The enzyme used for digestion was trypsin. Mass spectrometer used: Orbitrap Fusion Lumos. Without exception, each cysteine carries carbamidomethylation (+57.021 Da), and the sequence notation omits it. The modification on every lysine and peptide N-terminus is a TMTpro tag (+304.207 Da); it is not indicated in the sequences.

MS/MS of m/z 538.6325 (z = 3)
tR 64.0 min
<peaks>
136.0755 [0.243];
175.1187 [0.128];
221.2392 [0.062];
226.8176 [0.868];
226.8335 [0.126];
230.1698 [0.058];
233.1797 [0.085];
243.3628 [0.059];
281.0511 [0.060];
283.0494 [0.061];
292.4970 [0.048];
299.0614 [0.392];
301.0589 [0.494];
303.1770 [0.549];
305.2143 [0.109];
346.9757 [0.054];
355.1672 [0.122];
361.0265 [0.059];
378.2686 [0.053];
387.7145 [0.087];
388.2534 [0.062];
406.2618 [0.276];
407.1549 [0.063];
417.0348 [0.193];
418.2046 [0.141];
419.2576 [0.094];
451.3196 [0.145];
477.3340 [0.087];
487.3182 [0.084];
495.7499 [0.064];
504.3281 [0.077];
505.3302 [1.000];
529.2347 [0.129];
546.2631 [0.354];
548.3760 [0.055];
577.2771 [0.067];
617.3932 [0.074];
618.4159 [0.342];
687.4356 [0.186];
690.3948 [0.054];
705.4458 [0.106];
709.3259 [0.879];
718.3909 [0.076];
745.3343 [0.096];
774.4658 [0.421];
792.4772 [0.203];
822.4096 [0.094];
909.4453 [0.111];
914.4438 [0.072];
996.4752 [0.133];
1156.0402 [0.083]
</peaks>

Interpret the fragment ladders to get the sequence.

The precursor has m/z 538.6325 and charge 3+, which gives a neutral mass of 1612.876 Da.

Take water plus a proton (19.018) as the start and read the y series from the C-terminus:
y1 175.1187: +156.1009 = R
y2 303.1770: +128.0583 = Q
y3 418.2046: +115.0276 = D
y4 546.2631: +128.0585 = Q
y5 709.3259: +163.0628 = Y
y6 822.4096: +113.0837 = L/I
y7 909.4453: +87.0357 = S
y8 996.4752: +87.0299 = S
From the final y ion to the full peptide (MH+): 617.41 = unidentified residues

b series, N-terminal end first, starting from the mass of a proton (1.007):
b1 406.2618: +405.2545 = T with the terminal +304.21
b2 505.3302: +99.0684 = V
b3 618.4159: +113.0857 = L/I
b4 705.4458: +87.0299 = S
b5 792.4772: +87.0314 = S

The match is TVLSSIYQDQR (calculated mass 1612.875 Da). The masses do not tell L from I, so that choice is not read from the ladders.

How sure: 0.99
Ions assigned: 136.0755 [imm Y]; 175.1187 [y1]; 303.1770 [y2]; 305.2143 [cleaved tag]; 355.1672 [y5(2+)]; 378.2686 [a1]; 406.2618 [b1]; 407.1549 [YQD internal]; 418.2046 [y3]; 477.3340 [a2]; 487.3182 [b2-H2O]; 505.3302 [b2]; 529.2347 [y4-NH3]; 546.2631 [y4]; 618.4159 [b3]; 687.4356 [b4-H2O]; 705.4458 [b4]; 709.3259 [y5]; 774.4658 [b5-H2O]; 792.4772 [b5]; 822.4096 [y6]; 909.4453 [y7]; 996.4752 [y8]